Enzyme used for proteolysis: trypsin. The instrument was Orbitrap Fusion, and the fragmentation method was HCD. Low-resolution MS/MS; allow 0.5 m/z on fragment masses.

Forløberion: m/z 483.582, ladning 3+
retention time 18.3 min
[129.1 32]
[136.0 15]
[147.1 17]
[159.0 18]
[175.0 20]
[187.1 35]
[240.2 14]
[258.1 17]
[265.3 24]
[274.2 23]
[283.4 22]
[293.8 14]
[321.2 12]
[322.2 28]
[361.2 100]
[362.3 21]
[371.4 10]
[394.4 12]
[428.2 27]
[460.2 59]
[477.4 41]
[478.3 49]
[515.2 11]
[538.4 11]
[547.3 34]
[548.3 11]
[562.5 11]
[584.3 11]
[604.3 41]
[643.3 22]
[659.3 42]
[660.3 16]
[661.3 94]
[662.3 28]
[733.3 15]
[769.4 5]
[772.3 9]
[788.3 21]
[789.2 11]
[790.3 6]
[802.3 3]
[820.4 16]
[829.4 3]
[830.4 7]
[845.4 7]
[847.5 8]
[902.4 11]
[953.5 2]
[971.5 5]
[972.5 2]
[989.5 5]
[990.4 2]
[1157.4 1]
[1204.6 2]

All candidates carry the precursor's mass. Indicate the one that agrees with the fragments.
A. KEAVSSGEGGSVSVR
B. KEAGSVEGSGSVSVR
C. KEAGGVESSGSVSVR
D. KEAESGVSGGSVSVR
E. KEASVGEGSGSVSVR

Option A, KEAVSSGEGGSVSVR.

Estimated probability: 0.99
Assignments: 175.0 is y1, 240.2 is b2-H2O, 258.1 is b2, 274.2 is y2, 321.2 is b7-H2O²⁺, 361.2 is y3, 362.3 is y3 13C, 428.2 is b4, 460.2 is y4, 477.4 is prec-H2O³⁺, 515.2 is b5, 547.3 is y5, 548.3 is y5 13C, 584.3 is b6-H2O, 604.3 is y6, 643.3 is y7-H2O, 659.3 is b7, 660.3 is b7 13C, 661.3 is y7, 662.3 is y7 13C, 772.3 is y8-H2O, 788.3 is b8, 789.2 is b8 13C, 829.4 is y9-H2O, 830.4 is y9-NH3, 845.4 is b9, 847.5 is y9, 902.4 is b10, 971.5 is b11-H2O, 972.5 is b11-H2O 13C, 989.5 is b11, 990.4 is b11 13C